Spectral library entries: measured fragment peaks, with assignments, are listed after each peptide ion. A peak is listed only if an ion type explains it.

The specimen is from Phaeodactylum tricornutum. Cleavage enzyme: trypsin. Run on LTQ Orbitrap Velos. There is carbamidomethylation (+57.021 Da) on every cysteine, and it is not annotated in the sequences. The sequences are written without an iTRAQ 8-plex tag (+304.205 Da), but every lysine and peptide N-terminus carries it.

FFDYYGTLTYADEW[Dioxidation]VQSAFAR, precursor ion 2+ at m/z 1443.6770
136.076 26 Imm-Y
158.092 7 y1-NH3
175.119 42 y1
229.130 9 y2-NH3
245.076 9 DE internal
305.209 10 intact tag
316.115 7 ADE internal
393.219 10 y3
424.286 34 a1
452.280 86 b1
464.263 13 y4
551.292 13 y5
562.211 14 DEW[Dioxidation]V internal
571.347 17 a2
599.352 11 b2
679.358 12 y6
714.373 100 b3
778.418 64 y7
849.439 14 a4
877.432 23 b4
996.484 18 y8
1040.511 8 b5
1125.528 64 y9
1311.596 14 y11
1575.702 12 y13
1688.768 9 y14
Reliability: probable